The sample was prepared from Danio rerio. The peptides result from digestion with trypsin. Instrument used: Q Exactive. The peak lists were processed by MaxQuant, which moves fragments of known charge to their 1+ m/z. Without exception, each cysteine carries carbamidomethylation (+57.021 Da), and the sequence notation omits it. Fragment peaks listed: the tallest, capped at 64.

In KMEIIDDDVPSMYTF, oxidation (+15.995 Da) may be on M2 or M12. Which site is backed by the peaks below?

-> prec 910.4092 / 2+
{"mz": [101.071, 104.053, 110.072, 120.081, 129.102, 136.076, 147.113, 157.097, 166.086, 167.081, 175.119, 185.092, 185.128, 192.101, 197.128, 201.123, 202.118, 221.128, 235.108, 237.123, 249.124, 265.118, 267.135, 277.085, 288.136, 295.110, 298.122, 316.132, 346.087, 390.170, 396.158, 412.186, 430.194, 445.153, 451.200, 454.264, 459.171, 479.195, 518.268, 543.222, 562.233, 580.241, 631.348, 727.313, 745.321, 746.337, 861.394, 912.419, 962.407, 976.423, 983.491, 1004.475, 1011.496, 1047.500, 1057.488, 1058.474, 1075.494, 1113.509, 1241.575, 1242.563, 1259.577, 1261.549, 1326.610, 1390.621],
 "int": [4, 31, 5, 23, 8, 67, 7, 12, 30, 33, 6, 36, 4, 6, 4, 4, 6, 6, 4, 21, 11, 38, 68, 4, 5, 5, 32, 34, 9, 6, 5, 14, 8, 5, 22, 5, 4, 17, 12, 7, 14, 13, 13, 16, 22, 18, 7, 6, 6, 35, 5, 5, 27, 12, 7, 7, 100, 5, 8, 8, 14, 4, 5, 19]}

site: M2 | peptide: KM(ox)EIIDDDVPSMYTF. For y6 at 745.321, b8 at 976.423 and b9 at 1075.494, M2 gives a match and placement on M12 gives none.

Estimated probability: 0.99
Interpreted peaks:
m/z 166.086: y1 +F
m/z 267.135: y2 +T
m/z 430.194: y3 +Y
m/z 745.321: y6 +PSM
m/z 518.268: b4
m/z 631.348: b5 +I
m/z 861.394: b7 +DD
m/z 976.423: b8 +D
m/z 1075.494: b9 +V
m/z 1259.577: b11 +PS
m/z 1390.621: b12 +M
m/z 249.124: y2-H2O
m/z 412.186: y3-H2O
m/z 543.222: y4-H2O
m/z 727.313: y6-H2O
m/z 454.264: b4-CH4SO
m/z 1011.496: b9-CH4SO
m/z 1057.488: b9-H2O
m/z 1058.474: b9-NH3
m/z 1241.575: b11-H2O
m/z 1242.563: b11-NH3
m/z 1047.500: a9
m/z 157.097: int. PS-CO
m/z 167.081: int. PS-H2O
m/z 185.092: int. PS
m/z 197.128: int. VP
m/z 237.123: int. YT-CO
m/z 265.118: int. YT
m/z 277.085: int. M(ox)E
m/z 295.110: int. MY
m/z 298.122: int. PSM-H2O
m/z 316.132: int. PSM
m/z 346.087: int. DDD
m/z 390.170: int. M(ox)EI
m/z 396.158: int. MYT
m/z 445.153: int. DDDV
m/z 459.171: int. IDDD
m/z 479.195: int. PSMY
m/z 580.241: int. PSMYT
m/z 104.053: immonium M
m/z 120.081: immonium F
m/z 136.076: immonium Y